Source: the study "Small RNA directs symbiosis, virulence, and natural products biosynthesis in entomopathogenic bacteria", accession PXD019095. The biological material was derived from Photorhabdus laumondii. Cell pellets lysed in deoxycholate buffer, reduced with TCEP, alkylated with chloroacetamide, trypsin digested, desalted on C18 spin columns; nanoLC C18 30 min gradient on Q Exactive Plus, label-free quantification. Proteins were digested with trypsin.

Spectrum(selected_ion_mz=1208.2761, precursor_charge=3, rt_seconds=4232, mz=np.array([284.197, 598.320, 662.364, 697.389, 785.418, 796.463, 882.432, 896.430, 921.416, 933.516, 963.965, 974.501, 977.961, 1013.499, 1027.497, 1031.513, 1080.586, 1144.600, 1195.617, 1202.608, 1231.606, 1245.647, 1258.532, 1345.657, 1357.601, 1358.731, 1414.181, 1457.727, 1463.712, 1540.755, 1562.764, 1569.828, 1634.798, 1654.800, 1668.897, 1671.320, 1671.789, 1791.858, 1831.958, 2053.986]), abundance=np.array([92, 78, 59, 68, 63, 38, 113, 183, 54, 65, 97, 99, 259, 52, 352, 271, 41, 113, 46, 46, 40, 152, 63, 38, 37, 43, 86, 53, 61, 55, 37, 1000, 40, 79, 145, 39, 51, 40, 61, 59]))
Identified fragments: y8 = 974.501; y9 +G = 1031.513; y10 +I = 1144.600; y11 +T = 1245.647; y12 +L = 1358.731; y14 +PN = 1569.828; y14++ = 785.418; y15 +V = 1668.897; y16 +Y = 1831.958; y23++ = 1345.657; y24++ +H = 1414.181; y25++ +V = 1463.712; y29++ = 1634.798; b3 +VLA = 284.197; b7 = 598.320; b8 +V = 697.389; b9 +V = 796.463; b10 +H = 933.516; b11 +F = 1080.586; b12 +D = 1195.617; b15 +VMD = 1540.755; b16 +N = 1654.800; b17 +H = 1791.858; b17++ = 896.430; b18++ +Y = 977.961; b19 +V = 2053.986; b19++ = 1027.497; b23-NH3++ = 1231.606; p-NH3+++ = 1202.608
Best hit: VLAAGADVVHFDVMDNHYVPNLTIGPMVC(cam)QALR
ID confidence: 99%
Elemental formula: C160H252N44O46S3 | Protein match: Ribulose-phosphate 3-epimerase (rpe, A0A6L9JNH3) | Residues: 25-57 | Neutral mass: 3621.806 Da | Stretches of unproven order: V1-A3, G5-D7, V13-D15, P20-N21, P26-R33